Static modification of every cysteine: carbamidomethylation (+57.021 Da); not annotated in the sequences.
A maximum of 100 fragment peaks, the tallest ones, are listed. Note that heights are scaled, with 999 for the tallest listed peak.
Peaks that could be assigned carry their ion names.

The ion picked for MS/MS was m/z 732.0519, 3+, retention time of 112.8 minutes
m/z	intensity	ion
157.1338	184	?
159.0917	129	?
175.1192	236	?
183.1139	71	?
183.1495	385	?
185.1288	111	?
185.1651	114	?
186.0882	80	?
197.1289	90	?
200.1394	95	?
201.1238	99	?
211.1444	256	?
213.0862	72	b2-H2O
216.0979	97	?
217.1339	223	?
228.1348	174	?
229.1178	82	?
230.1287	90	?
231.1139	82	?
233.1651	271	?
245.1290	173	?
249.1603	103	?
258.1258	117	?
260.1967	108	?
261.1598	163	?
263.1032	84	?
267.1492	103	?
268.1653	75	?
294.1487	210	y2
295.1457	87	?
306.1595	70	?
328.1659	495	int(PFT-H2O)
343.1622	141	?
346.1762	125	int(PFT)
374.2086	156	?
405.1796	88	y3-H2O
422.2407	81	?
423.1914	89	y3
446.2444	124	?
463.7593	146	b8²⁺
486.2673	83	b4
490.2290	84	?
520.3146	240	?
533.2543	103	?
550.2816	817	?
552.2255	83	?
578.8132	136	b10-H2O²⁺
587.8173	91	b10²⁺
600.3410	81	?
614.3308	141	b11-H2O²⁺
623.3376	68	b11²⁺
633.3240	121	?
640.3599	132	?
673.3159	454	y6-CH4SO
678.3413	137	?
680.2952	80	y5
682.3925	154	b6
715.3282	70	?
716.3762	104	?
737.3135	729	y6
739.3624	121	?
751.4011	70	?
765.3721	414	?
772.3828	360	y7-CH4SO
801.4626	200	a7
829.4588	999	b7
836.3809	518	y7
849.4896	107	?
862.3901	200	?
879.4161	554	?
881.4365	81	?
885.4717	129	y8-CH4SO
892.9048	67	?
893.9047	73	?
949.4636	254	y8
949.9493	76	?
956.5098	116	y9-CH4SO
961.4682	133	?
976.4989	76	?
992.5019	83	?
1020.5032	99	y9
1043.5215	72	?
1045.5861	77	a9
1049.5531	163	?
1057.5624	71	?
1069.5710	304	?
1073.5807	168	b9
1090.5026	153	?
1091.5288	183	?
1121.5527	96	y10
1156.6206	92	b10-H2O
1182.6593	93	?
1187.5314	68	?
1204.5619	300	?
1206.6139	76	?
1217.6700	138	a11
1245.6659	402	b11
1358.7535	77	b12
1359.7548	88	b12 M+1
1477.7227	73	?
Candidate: ETVRPVFPFTAIVGQEEM[+15.9949]K
Reliability: very strong, 99%
Formula: C99H156N24O30S | Bonds covered: 12 of 18 | Measured neutral mass: 2193.134 Da

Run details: Digestion protease: trypsin. The mass spectrometer was Q Exactive.